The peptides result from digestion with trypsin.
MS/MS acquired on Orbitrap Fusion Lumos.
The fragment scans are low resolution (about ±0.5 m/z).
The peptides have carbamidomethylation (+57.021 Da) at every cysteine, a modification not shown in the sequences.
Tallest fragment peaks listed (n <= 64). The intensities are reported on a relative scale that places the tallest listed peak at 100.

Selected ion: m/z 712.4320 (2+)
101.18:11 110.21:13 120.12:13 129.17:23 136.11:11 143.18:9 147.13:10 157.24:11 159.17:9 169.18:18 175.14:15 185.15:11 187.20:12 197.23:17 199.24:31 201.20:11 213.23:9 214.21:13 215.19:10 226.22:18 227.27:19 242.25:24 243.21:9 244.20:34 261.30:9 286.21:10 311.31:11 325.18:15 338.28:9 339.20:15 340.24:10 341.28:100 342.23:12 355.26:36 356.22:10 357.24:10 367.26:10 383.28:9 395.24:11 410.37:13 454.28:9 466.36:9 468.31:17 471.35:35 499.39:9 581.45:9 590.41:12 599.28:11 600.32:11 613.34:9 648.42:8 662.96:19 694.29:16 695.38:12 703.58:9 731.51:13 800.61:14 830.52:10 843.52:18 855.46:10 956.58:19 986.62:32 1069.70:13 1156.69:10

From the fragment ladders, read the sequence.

A precursor at m/z 712.4320 with charge 2+ means a neutral mass of 1422.849 Da.

Series: y; read from: C-terminus; start: water plus a proton (19.018):
y1 147.13: +128.11 = K/Q
y2 244.20: +97.07 = P
y3 341.28: +97.08 = P
y4 454.28: +113.00 = L/I
y 843.52: +389.24 = a stretch that the mass alone does not identify
y 956.58: +113.06 = L/I
y 1069.70: +113.12 = L/I
Between the last y ion and the whole peptide (MH+): 354.16 = a stretch that the mass alone does not identify

b ladder (N-terminus first), start = proton (1.007):
b2 227.27: +226.26 = a gap that could be E + P, or L/I + L/I
b3 355.26: +127.99 = K/Q
b4 468.31: +113.05 = L/I
b5 581.45: +113.14 = L/I

Result: [226.26](K/Q)LL[389.24]LPP(K/Q), incomplete where a mass is shown. L = Leu or Ile.

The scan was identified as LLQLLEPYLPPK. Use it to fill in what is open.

LL accounts for the 226.26 gap (calc. 226.168).
EPY accounts for the 389.24 gap (calc. 389.159).
Total: 1422.849 Da calculated, 1422.849 Da from the precursor.

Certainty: very strong, 99%
Marked peaks:
m/z 341.28: y3
m/z 355.26: b3
m/z 244.20: y2
m/z 199.24: a2
m/z 129.17: y1-H2O
m/z 956.58: y8
m/z 227.27: b2
m/z 226.22: y2-H2O
m/z 843.52: y7
m/z 468.31: b4
m/z 1069.70: y9
m/z 136.11: immonium Y
m/z 356.22: b3 13C
m/z 147.13: y1
m/z 581.45: b5
m/z 454.28: y4
m/z 703.58: p-H2O++
m/z 338.28: b3-NH3